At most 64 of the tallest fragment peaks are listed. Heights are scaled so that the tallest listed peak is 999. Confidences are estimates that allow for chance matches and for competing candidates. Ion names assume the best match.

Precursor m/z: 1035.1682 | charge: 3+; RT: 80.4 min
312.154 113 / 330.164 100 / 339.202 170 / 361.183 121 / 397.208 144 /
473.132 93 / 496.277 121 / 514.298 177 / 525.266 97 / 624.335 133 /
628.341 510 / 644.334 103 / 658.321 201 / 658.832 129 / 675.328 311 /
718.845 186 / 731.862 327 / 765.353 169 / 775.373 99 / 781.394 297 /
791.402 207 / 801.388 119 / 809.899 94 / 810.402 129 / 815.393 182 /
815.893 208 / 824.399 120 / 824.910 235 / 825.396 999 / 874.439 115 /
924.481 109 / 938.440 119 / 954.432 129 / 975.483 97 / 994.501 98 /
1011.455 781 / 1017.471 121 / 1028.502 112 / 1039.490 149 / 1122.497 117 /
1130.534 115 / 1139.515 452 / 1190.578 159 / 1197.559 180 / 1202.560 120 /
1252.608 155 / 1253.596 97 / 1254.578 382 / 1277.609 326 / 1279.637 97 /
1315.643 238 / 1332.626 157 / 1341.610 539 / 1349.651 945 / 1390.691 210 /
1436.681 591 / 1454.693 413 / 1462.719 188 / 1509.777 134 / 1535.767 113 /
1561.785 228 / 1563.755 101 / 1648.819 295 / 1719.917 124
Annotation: b14^2 = 825.396; b11 = 1349.651; y14-H2O = 1436.681; y13 = 1341.610; y6 = 628.341; y14 = 1454.693; y12 = 1254.578; y13-CH4SO = 1277.609; b11^2 = 675.328; y14-CH4SO = 1390.691; y7 = 791.402; y14-H2O^2 = 718.845; y11 = 1197.559; int PGIA = 339.202; y12-CH4SO = 1190.578; b11-NH3 = 1332.626; y9 = 1039.490; y3 = 361.183; y8 = 938.440; y8-CH4SO = 874.439; y9-CH4SO = 975.483
Match: C[Carbamidomethyl]DVDIRKDLYANSVLSGGTTM[Oxidation]YPGIADR, probability 0.85
Chemical formula: C131H211N37O46S2
Error: +2.5 ppm
Intensity explained: 49%
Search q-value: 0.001
Source protein: Actin (100117379, A0A7M7IW01)
Position in protein: 286-313
Observed mass: 3102.483 Da

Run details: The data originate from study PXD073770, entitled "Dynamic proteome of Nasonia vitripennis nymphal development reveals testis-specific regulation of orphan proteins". Sample species: Nasonia vitripennis. The protease here was trypsin. Source instrument: Q Exactive HF.